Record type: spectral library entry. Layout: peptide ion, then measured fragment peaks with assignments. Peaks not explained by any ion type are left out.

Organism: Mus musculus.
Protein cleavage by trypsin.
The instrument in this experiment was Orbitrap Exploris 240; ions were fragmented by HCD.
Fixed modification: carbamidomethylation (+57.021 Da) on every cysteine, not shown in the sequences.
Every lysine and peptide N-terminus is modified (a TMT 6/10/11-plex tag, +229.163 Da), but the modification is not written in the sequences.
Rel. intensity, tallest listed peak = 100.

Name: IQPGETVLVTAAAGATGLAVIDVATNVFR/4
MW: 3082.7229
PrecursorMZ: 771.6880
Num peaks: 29
120.081 23 F immonium
173.092 10 internal TA
175.119 16 y1+
200.102 6 internal AAG
213.159 10 internal VL
244.129 7 internal TAA
322.187 10 y2+
343.197 13 internal VTAA
343.254 11 b1+
421.255 7 y3+
471.312 64 b2+
535.299 13 y4+
636.344 30 y5+
707.383 57 y6+
754.428 55 b5+
806.451 53 y7+
837.465 56 b6-H2O+
855.475 64 b6+
921.477 73 y8+
954.544 100 b7+
1034.561 79 y9+
1067.628 45 b8+
1133.630 48 y10+
1166.701 10 b9+
1204.668 42 y11+
1317.748 8 y12+
1374.774 17 y13+
1475.824 9 y14+
1476.825 13 y14+ isotope
Estimated confidence: 99%

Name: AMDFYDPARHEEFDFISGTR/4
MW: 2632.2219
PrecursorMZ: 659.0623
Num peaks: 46
110.071 19 H immonium
112.087 3 R-NH3 immonium
120.081 100 F immonium
136.075 81 Y immonium
158.092 5 y1-NH3+
175.119 15 y1+
230.170 13 intact tag
235.107 7 internal DF-CO
259.140 4 y2-NH3+
263.102 4 internal DF
273.212 4 a1+
276.166 6 y2+
279.097 5 internal YD
301.207 9 b1+
316.161 3 y3-NH3+
325.199 5 internal PAR
333.188 10 y3+
403.193 7 y4-NH3+
420.220 67 y4+
432.248 7 b2+
462.256 4 internal PARH
533.303 30 y5+
547.274 87 b3+
564.593 5 b12+++
591.299 9 internal PARHE
648.815 8 b9++
651.958 5 b14+++
666.347 8 a4+
680.371 29 y6+
694.342 50 b4+
717.345 5 b10++
720.340 11 internal PARHEE
781.867 4 b11++
782.873 4 y13++
795.398 16 y7+
822.398 5 y14-H2O++
822.895 6 y14-NH3++
831.404 43 y14++
846.387 8 b12++
857.406 8 b5+
888.916 4 y15++
942.466 7 y8+
972.432 48 b6+
977.434 25 b14++
1071.510 4 y9+
1337.610 4 y11+
Estimated confidence: 99%

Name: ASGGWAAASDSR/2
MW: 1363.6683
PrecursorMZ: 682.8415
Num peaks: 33
112.087 4 R-NH3 immonium
158.092 6 y1-NH3+
159.092 2 W immonium
175.119 12 y1+
230.170 28 intact tag
244.140 3 y2-H2O+
245.124 10 y2-NH3+
262.151 100 y2+
273.212 9 a1+
301.207 13 b1+
360.151 3 y3-NH3+
360.244 3 a2+
377.179 2 y3+
388.239 6 b2+
445.261 3 b3+
447.184 3 y4-NH3+
502.282 11 b4+
535.246 4 y5+
606.284 4 y6+
660.366 11 a5+
673.836 6 prec-H2O++
677.321 4 y7+
688.361 19 b5+
731.402 3 a6+
759.398 21 b6+
830.434 17 b7+
863.399 2 y8+
901.473 9 b8+
920.423 2 y9+
977.442 4 y10+
1064.475 13 y11+
1085.524 3 b10-H2O+
1103.531 30 b10+
Estimated confidence: 99%

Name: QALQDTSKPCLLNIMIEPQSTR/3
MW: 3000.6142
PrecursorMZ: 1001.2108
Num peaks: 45
175.119 23 y1+
226.118 9 internal PQ
230.170 85 intact tag
258.090 5 internal PC
330.233 15 a1+
358.228 42 b1+
363.198 6 y3+
371.174 6 internal PCL
401.271 8 a2+
429.265 37 b2+
542.349 26 b3+
571.283 17 y5-NH3+
588.309 100 y5+
656.883 6 b8-H2O++
665.889 54 b8++
670.407 15 b4+
717.351 21 y6+
785.434 51 b5+
794.431 19 b10++
830.435 19 y7+
850.973 23 b11++
886.481 10 b6+
907.515 20 b12++
961.476 38 y8+
964.536 47 b13++
995.206 7 prec-H2O+++
995.537 21 prec-NH3+++
1015.058 8 y15++
1021.078 24 b14++
1056.542 7 y9-H2O+
1074.559 17 y9+
1086.599 16 b15++
1109.098 24 y17++
1143.141 7 b16++
1143.641 11 b16++ isotope
1166.613 7 y18++
1188.603 34 y10+
1207.662 13 b17++
1230.641 8 y19++
1287.183 7 y20++
1301.686 23 y11+
1322.700 13 y21++
1330.773 9 b8+
1574.806 6 y13+
1671.854 47 y14+
Estimated confidence: 99%

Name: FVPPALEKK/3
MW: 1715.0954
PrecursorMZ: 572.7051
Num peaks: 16
120.081 22 F immonium
230.170 53 intact tag
349.243 14 a1+
367.270 5 y2++
376.275 21 y1+
377.238 51 b1+
448.312 14 a2+
476.307 44 b2+
523.851 4 y5++
620.905 100 y7++
670.439 12 y8++
741.449 4 b5+
862.574 4 y3+
1046.698 4 y5+
1143.751 13 y6+
1240.805 11 y7+
Estimated confidence: 99%